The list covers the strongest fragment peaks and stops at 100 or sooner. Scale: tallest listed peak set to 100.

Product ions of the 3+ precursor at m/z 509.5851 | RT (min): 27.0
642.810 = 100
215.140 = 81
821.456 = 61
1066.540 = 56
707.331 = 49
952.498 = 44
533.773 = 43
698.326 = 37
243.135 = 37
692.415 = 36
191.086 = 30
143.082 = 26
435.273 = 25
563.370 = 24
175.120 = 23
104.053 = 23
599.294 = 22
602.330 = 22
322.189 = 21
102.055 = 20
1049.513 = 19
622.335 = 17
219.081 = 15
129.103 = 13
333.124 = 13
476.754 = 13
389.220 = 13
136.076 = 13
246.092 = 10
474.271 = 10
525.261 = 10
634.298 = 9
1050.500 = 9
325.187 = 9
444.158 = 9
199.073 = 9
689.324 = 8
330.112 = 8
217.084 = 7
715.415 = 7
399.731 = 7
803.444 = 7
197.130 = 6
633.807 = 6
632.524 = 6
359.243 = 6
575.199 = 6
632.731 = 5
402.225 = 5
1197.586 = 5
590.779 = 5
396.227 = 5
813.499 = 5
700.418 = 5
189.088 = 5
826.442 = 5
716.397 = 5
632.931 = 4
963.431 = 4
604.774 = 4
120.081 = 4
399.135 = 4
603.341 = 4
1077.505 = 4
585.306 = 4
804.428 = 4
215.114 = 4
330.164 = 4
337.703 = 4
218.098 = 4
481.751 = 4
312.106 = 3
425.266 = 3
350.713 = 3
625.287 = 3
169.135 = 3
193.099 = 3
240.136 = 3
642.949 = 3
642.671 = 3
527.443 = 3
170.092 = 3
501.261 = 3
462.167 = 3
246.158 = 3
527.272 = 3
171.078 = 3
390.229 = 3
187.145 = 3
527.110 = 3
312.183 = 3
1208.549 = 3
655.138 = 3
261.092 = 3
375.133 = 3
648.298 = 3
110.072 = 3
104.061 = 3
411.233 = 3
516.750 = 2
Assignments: 175.120 (y1), 322.189 (y2), 435.273 (y3), 563.370 (y4), 692.415 (y5), 821.456 (y6), 411.233 (y6++), 952.498 (y7), 476.754 (y7++), 1066.540 (y8), 533.773 (y8++), 1197.586 (y9), 599.294 (y9++), 642.810 (y10++), 707.331 (y11++), 243.135 (b2), 330.164 (b3), 337.703 (y5-H2O++), 803.444 (y6-H2O), 804.428 (y6-NH3), 402.225 (y6-H2O++), 1049.513 (y8-NH3), 525.261 (y8-NH3++), 590.779 (y9-NH3++), 633.807 (y10-H2O++), 634.298 (y10-NH3++), 698.326 (y11-H2O++), 215.140 (a2), 189.088 (ES-CO internal), 191.086 (SM-CO internal), 199.073 (ES-H2O internal), 217.084 (ES internal), 218.098 (MN-CO internal), 219.081 (SM internal), 246.092 (MN internal), 261.092 (ME internal), 333.124 (SMN internal), 375.133 (NME internal), 462.167 (ESMN internal), 102.055 (Imm-E), 104.053 (Imm-M), 120.081 (Imm-F)
Peptide candidates:
* IESMNMEEKIFR 99%
Modified residues: none | Formula: C65H107N17O21S2 | Theoretical neutral mass: 1525.7269 Da | Precursor error: +4.3 ppm | Intensity explained: 73% | Bonds covered: 11 of 11 | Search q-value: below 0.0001

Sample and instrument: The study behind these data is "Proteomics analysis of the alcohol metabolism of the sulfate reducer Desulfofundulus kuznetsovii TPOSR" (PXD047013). The specimen is from Desulfofundulus sp. TPOSR. The study asks which enzymes a newly isolated thermophilic sulfate reducer uses to oxidise methanol, since its methyl transferase operon is incomplete. Cells were grown with sulfate and methanol, ethanol or lactate as electron donor, in medium with or without cobalt and vitamin B12, and whole-cell proteomes were compared by label-free quantification. Digestion was done with trypsin. Tandem mass spectra were obtained on Orbitrap Exploris 480 by means of HCD fragmentation.